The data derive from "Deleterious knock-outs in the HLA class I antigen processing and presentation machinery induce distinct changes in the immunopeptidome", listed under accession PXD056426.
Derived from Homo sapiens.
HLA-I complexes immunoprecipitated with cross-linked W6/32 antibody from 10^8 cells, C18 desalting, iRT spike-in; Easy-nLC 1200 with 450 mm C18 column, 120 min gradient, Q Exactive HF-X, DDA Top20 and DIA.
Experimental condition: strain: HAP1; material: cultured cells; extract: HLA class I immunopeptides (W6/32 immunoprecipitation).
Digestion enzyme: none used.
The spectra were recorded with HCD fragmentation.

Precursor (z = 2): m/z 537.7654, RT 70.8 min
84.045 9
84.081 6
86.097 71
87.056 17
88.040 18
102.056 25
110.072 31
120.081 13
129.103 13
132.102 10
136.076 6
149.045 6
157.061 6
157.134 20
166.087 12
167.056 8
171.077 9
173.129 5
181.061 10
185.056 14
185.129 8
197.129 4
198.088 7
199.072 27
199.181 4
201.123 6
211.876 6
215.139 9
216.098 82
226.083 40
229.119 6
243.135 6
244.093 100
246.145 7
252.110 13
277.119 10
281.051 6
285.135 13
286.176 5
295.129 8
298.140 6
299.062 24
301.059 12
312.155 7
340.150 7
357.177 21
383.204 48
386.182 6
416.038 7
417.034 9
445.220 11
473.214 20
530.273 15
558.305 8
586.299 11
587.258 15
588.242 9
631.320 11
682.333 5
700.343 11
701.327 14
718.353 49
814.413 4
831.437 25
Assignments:
* 132.102 = y1 +L
* 246.145 = y2 +N
* 383.204 = y3 +H
* 530.273 = y4 +F
* 631.320 = y5 +T
* 718.353 = y6 +S
* 831.437 = y7 +I
* 244.093 = b2 +NE
* 357.177 = b3 +I
* 229.119 = y2-NH3
* 700.343 = y6-H2O
* 701.327 = y6-NH3
* 814.413 = y7-NH3
* 226.083 = b2-H2O
* 340.150 = b3-NH3
* 87.056 = a1
* 216.098 = a2
* 173.129 = internal IS-CO
* 201.123 = internal IS
* 215.139 = internal EI-CO
* 243.135 = internal EI
* 252.110 = internal HN
* 285.135 = internal FH
* 386.182 = internal TFH
* 473.214 = internal STFH
* 84.045 = E-H2O immonium
* 86.097 = L/I immonium
* 102.056 = E immonium
* 110.072 = H immonium
* 120.081 = F immonium
Leading candidate: NEISTFHNL, probability 99%
Chemical formula: C47H71N13O16 | Bond coverage: 7 of 8 | Protein match: Glypican-3 (GPC3, P51654) | Residues: 547-555 | Order not fixed by the main ion series: N1-E2